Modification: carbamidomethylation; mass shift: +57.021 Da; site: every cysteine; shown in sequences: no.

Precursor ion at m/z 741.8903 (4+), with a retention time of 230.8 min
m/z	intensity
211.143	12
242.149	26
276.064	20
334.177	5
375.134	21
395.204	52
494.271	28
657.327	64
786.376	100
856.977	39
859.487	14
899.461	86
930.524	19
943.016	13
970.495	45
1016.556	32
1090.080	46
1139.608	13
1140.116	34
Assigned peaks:
859.487 → y9
930.524 → y10
856.977 → y18++
943.016 → y20++
1016.556 → y21++
1090.080 → y22++
1139.608 → y23++
242.149 → b3
786.376 → b8
276.064 → internal CD
375.134 → internal CDV
1140.116 → y23++ M+1
Peptide: ALGACDVVFFATPHGVAHALAGELLAAGTK
P(correct): 90%
Monoisotopic mass: 2963.5327 Da
Precursor error: -0.2 ppm
Explained intensity: 56%
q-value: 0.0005
Taxon: Pseudomonas putida
Order not shown by the fragments: A1-G3, A4-V7, A11-T12, P13-L20, G22-K30

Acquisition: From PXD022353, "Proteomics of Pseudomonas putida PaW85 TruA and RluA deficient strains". The biological source of the sample is Pseudomonas putida KT2440. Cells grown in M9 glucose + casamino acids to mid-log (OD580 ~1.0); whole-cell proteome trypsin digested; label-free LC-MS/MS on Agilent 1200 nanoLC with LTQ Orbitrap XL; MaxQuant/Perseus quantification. Enzymatic digestion was performed using trypsin. The data come from LTQ Orbitrap XL.